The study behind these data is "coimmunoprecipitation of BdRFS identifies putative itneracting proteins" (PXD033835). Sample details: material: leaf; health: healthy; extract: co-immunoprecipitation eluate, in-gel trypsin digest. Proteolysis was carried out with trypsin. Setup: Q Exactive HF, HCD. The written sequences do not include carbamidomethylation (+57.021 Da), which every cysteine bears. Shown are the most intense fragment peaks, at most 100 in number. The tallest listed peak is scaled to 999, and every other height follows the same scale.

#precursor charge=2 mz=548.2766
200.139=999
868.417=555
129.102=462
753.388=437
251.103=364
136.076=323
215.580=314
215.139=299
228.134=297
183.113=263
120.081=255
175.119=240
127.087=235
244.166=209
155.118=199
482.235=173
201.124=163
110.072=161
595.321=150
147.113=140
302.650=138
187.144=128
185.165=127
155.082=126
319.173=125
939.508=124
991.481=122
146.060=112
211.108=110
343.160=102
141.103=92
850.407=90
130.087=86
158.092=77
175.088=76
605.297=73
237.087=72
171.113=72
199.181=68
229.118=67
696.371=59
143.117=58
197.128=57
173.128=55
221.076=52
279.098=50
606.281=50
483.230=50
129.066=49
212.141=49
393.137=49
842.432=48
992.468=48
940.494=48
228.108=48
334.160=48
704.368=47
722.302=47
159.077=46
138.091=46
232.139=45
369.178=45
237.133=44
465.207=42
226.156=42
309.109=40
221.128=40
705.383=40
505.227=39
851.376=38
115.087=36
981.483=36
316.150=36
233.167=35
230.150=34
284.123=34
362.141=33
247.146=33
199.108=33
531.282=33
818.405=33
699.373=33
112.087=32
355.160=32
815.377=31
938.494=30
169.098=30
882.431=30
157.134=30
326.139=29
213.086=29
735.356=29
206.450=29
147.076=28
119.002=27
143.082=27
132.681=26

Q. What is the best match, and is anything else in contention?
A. NLDGTLYSGR - 99%

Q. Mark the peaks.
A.
mz,ion
112.087,Imm-R-NH3
136.076,Imm-Y
158.092,y1-NH3+
175.119,y1+
200.139,a2+
211.108,b2-NH3+
228.134,b2+
232.139,y2+
319.173,y3+
326.139,b3-NH3+
343.160,b3+
465.207,y4-NH3+
482.235,y4+
595.321,y5+
696.371,y6+
753.388,y7+
850.407,y8-H2O+
868.417,y8+

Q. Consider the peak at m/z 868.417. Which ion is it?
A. m/z 868.417 = y8+; the last 8 residues (DGTLYSGR), charge 1+.

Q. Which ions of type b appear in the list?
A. b2 and b3.

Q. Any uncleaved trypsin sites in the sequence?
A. No.